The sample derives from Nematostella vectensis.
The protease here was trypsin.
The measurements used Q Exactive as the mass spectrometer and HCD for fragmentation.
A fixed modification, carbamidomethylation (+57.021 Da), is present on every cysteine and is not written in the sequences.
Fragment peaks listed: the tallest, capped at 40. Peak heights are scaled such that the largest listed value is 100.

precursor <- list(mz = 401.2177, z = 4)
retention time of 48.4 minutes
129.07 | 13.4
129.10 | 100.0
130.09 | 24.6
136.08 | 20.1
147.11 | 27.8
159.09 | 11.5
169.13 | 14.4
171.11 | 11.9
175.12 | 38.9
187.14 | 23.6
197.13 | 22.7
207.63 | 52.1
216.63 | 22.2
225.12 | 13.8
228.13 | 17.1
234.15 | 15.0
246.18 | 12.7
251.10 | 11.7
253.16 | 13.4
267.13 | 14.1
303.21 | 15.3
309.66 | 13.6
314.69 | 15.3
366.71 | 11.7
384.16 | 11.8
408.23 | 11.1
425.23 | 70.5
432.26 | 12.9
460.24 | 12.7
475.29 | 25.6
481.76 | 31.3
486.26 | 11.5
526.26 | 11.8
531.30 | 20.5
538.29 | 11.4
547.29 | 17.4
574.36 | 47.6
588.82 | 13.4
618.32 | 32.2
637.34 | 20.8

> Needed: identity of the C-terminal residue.
Arginine, R.

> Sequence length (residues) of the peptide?
A total of 14 residues.

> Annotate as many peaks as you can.
y1: 175.12
y3-H2O 2+: 207.63
y3 2+: 216.63
y2: 303.21
y5 2+: 309.66
b4-H2O: 408.23
y11 3+: 425.23
y3: 432.26
y9 2+: 538.29
y4: 547.29
y10 2+: 588.82
y5: 618.32
y11 2+: 637.34

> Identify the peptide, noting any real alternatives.
NTLPTKDTIADEKR
ID confidence: 0.98
Not ruled out: nothing close